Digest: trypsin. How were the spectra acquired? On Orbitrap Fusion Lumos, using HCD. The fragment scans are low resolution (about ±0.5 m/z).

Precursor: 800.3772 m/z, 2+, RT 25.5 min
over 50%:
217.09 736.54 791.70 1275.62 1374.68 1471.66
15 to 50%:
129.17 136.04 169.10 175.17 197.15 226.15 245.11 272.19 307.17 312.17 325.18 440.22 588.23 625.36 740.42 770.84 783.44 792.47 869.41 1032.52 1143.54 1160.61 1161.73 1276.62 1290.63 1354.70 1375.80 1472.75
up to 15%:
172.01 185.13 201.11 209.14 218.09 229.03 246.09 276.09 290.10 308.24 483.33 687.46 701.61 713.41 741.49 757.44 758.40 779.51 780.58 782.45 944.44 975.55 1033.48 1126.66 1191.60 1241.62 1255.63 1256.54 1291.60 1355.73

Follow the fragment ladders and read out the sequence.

The precursor ion at m/z 800.3772 carries charge 2+, so its neutral mass is 1598.740 Da.

y ions: C-terminus first, starting mass water plus a proton (19.018):
y1 175.17: +156.15 = R
y(n) 625.36: +450.19 = a gap, not read here
y(n) 740.42: +115.06 = D
y(n) 869.41: +128.99 = E
y(n) 1032.52: +163.11 = Y
y(n) 1160.61: +128.09 = K/Q
y(n) 1275.62: +115.01 = D
y(n) 1374.68: +99.06 = V
y(n) 1471.66: +96.98 = P
Remainder from the last y ion to MH+: 128.09 = K/Q

b ladder, read from the N-terminal end, beginning with a proton (1.007):
b2 226.15: +225.14 = a gap that fits K/Q + P (order open)
b3 325.18: +99.03 = V
b4 440.22: +115.04 = D
b(n) 975.55: +535.33 = a gap, not read here
b(n) 1241.62: +266.07 = a gap that fits C + Y, or E + H (order open)
b(n) 1354.70: +113.08 = L/I
(MH+ - H2O) less the final b ion: 227.04 = a gap that fits A + R, or K/Q + V, or L/I + N (order open)

Joining the ladders at b 1354.70 and y 175.17: 70.88 = A

So far the sequence reads (K/Q)PVD(K/Q)YED[266.07]LAR, with masses in place of the unread parts. L = Leu or Ile.

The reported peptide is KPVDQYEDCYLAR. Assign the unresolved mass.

266.07: CY, 266.073 by calculation
The peptide's calculated mass is 1598.740 Da.

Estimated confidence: near certain, 99%
Ion assignments: immonium Y = 136.04, y1 = 175.17, b2-NH3 = 209.14, b2 = 226.15, b3 = 325.18, b4 = 440.22, y5 = 625.36, b6-H2O = 713.41, y12^2 = 736.54, y6 = 740.42, y6 iso1 = 741.49, prec-H2O^2 = 791.70, y7 = 869.41, b8 = 975.55, y8 = 1032.52, y8 iso1 = 1033.48, y9-NH3 = 1143.54, y9 = 1160.61, y9 iso1 = 1161.73, b10 = 1241.62, y10 = 1275.62, y10 iso1 = 1276.62, b11 = 1354.70, b11 iso1 = 1355.73, y11 = 1374.68, y11 iso1 = 1375.80, y12 = 1471.66, y12 iso1 = 1472.75